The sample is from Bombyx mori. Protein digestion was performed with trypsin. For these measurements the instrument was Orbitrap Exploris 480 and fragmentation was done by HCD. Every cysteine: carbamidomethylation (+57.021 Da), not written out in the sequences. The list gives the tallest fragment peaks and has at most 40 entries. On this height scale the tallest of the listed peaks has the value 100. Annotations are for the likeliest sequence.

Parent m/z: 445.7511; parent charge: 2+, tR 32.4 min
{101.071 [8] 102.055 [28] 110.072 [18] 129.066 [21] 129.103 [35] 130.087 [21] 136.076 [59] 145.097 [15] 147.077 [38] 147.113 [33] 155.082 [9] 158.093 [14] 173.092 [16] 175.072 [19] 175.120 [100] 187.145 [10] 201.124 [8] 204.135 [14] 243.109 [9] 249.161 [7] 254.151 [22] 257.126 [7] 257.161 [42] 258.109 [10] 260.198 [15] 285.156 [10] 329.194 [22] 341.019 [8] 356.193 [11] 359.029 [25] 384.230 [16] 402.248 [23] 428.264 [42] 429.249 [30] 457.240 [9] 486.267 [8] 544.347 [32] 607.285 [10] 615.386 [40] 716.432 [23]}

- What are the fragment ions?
  y1+ 147.113; y2+ 260.198; y5+ 544.347; y6+ 615.386; y7+ 716.432; b2+ 175.072; y1-H2O+ 129.103; y1-NH3+ 130.087; b3-H2O+ 258.109; a2+ 147.077; internal AAN 257.126; internal ANV 285.156; internal AANV 356.193

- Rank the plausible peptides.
  SSTAANVIK [very strong]

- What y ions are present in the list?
  y1, y2, y5, y6 and y7.

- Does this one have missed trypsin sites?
  Missed cleavages: none.

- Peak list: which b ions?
  b2.